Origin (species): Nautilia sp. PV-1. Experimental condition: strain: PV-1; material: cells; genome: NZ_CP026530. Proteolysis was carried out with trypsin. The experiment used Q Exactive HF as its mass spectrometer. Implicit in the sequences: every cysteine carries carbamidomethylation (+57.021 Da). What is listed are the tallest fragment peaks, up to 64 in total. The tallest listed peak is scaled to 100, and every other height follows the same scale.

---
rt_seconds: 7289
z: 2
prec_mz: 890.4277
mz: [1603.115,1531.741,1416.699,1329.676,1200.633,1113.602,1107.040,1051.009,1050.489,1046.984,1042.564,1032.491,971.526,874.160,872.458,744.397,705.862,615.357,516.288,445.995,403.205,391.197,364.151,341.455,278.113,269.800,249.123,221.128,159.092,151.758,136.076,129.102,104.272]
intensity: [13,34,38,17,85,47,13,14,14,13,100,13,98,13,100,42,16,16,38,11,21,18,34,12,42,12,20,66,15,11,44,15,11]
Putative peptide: TFDSESAAVQEVLNNR [confident]
Modifications: none | Formula: C74H118N22O29 | Theoretical neutral mass: 1778.8435 Da | Precursor mass error: -1.5 ppm | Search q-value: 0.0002 | From protein: Binding component of abc transporter (NAMH_0584, B9L8P2) | Neutral mass: 1778.841 Da | Order taken from the database: T1-F2, N14-R16
Peak annotations: 872.46 [y7+], 1042.56 [y9+], 971.53 [y8+], 1200.63 [y11+], 221.13 [a2+], 1113.60 [y10+], 744.40 [y6+], 1416.70 [y13+], 516.29 [y4+], 364.15 [b3+], 1531.74 [y14+], 403.21 [y3+], 249.12 [b2+], 1329.68 [y12+], 615.36 [y5+]